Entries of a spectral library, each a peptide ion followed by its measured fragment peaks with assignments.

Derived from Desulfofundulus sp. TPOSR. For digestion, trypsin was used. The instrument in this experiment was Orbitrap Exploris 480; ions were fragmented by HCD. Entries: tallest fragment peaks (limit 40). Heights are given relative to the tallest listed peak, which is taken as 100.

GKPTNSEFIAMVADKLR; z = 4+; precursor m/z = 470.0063
102.056 / 29% E immonium; 104.054 / 18% M immonium;
120.081 / 100% F immonium; 129.103 / 92%;
157.136 / 14% IA-CO internal; 169.134 / 15%;
175.091 / 22% AM-CO internal; 175.119 / 14% y1;
185.129 / 15% IA internal; 186.125 / 33% b2;
189.088 / 12%; 199.109 / 15% PT internal;
203.086 / 13% AM internal; 233.165 / 55% FI-CO internal;
261.161 / 27% FI internal; 301.689 / 13% y5^2+;
313.153 / 22% PTN internal; 332.199 / 18% FIA internal;
351.222 / 29% y6^2+; 400.188 / 18%;
416.299 / 28% y3; 416.740 / 41% y7^2+;
452.259 / 100% y8^2+; 453.243 / 14%;
508.801 / 39% y9^2+; 509.310 / 26%;
511.207 / 14%; 529.223 / 16% PTNSE internal;
531.326 / 25% y4; 576.039 / 17%;
582.338 / 40% y10^2+; 585.301 / 18% b6;
602.365 / 85% y5; 676.297 / 13% PTNSEF internal;
701.436 / 90% y6; 714.345 / 14% b7;
741.467 / 13%; 742.474 / 20%;
832.473 / 44% y7; 903.511 / 79% y8
Est. probability: 0.99